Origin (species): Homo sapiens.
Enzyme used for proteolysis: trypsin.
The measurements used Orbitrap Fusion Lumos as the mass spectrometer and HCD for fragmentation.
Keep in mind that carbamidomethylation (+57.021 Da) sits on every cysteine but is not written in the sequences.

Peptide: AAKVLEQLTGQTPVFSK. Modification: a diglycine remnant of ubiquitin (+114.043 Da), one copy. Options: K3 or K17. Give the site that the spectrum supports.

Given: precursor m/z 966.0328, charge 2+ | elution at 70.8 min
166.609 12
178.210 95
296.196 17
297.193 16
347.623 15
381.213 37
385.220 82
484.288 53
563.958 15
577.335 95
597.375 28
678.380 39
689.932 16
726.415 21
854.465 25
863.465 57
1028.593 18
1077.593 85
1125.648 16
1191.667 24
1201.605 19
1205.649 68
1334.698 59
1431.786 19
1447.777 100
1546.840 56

Site: K3. Peptide: AAK[+114.0429]VLEQLTGQTPVFSK. Fits K3, not K17: y5 at 577.335, y10 at 1077.593 and y13 at 1447.777.

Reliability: 99%
What each peak is:
ion	m/z
y3	381.213
b3	385.220
b4	484.288
y5	577.335
b5	597.375
y6	678.380
b6	726.415
b7	854.465
y8	863.465
y10	1077.593
y11	1205.649
y12	1334.698
y13	1447.777
y14	1546.840